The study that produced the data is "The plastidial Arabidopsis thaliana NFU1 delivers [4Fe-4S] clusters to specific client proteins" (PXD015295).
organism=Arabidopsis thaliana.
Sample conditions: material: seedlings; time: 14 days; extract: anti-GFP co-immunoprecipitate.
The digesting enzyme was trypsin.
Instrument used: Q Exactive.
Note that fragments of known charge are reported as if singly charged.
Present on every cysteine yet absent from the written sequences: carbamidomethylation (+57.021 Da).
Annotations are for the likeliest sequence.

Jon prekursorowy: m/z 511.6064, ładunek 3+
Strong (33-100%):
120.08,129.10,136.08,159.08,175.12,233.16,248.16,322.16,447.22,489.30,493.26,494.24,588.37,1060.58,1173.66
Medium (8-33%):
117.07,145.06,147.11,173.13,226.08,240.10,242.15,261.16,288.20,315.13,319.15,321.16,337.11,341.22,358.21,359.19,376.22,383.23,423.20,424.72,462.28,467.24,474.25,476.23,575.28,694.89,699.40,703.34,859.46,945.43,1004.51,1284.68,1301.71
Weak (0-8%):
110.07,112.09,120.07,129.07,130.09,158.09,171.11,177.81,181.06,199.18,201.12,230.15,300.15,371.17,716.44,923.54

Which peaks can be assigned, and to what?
{"imm(R-17)": 112.09, "a2": 117.07, "b2": 145.06, "y1-17": 158.09, "y1": 175.12, "y7^2": 424.72, "y8^2": 474.25, "y12^2": 694.89, "y9": 1060.58, "y10": 1173.66, "y11-17": 1284.68, "y11": 1301.71}

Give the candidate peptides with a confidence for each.
#1 SGSQLLVLSDRSDR | 0.99

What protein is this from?
Ferredoxin-dependent glutamate synthase 1, chloroplastic/mitochondrial (GLU1, Q9ZNZ7), residues 705 to 718; the same sequence is also encoded elsewhere (other genes: 3).

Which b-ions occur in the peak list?
b2.